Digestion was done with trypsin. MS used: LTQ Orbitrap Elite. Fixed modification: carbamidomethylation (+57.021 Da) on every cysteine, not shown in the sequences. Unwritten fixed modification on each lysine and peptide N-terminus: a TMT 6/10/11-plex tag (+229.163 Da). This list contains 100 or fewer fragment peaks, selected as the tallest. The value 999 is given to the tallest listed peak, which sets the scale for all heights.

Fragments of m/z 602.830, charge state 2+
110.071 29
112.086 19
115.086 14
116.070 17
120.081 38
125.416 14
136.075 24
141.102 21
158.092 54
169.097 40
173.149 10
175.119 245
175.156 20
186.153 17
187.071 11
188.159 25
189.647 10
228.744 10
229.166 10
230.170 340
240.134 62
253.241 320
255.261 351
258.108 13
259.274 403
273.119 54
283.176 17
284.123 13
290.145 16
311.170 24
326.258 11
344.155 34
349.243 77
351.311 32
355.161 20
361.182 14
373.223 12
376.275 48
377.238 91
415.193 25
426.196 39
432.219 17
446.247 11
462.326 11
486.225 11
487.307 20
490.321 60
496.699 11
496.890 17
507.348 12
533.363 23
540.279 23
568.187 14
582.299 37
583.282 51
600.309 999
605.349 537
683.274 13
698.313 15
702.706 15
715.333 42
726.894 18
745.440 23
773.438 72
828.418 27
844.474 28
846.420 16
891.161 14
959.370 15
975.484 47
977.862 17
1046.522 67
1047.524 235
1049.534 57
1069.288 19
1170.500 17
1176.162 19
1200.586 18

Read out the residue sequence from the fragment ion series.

The precursor, m/z 602.830 with charge state 2+, has neutral mass 1203.645 Da.

For the y series, read from the C-terminus and start from water plus a proton (19.018):
y1 175.119: +156.101 = R
y2 290.145: +115.026 = D
y3 361.182: +71.037 = A
y4 432.219: +71.037 = A
y6 600.309: +168.090 = a gap (could be A + P, in either order)
y7 715.333: +115.024 = D
y8 828.418: +113.085 = L/I
Last y -> MH+ (whole peptide): 376.23 = F with the terminal +229.16

The b-ion series, read from the N-terminus, with a start of 1.007 (one proton):
b1 377.238: +376.231 = F with the terminal +229.16
b2 490.321: +113.083 = L/I
b3 605.349: +115.028 = D
b5 773.438: +168.089 = a gap (could be A + P, in either order)
b6 844.474: +71.036 = A
From the end of the b ladder to the whole peptide (MH+, less water): 342.17 = a gap (could be R + W, in either order)

Putting the steps together: FLD[168.089]AADR. This is not a full sequence. Each L may be isoleucine.

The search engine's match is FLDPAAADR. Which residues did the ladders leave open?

The gap of 168.089 is PA, calculated 168.090.
Whole peptide: calculated 1203.645 Da, measured 1203.645.

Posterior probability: 99%
Marked peaks:
| m/z | ion |
|---|---|
| 112.086 | R-NH3 immonium |
| 120.081 | F immonium |
| 141.102 | internal-PA-CO |
| 158.092 | y1-NH3 |
| 169.097 | internal-PA |
| 175.119 | y1 |
| 187.071 | internal-AD |
| 230.170 | cleaved tag |
| 240.134 | internal-PAA |
| 258.108 | internal-AAD |
| 273.119 | y2-NH3 |
| 284.123 | internal-DPA |
| 290.145 | y2 |
| 311.170 | internal-PAAA |
| 344.155 | y3-NH3 |
| 349.243 | a1 |
| 355.161 | internal-DPAA |
| 361.182 | y3 |
| 377.238 | b1 |
| 415.193 | y4-NH3 |
| 426.196 | internal-PAAAD |
| 432.219 | y4 |
| 462.326 | a2 |
| 486.225 | y5-NH3 |
| 490.321 | b2 |
| 582.299 | y6-H2O |
| 583.282 | y6-NH3 |
| 600.309 | y6 |
| 605.349 | b3 |
| 698.313 | y7-NH3 |
| 715.333 | y7 |
| 745.440 | a5 |
| 773.438 | b5 |
| 828.418 | y8 |
| 844.474 | b6 |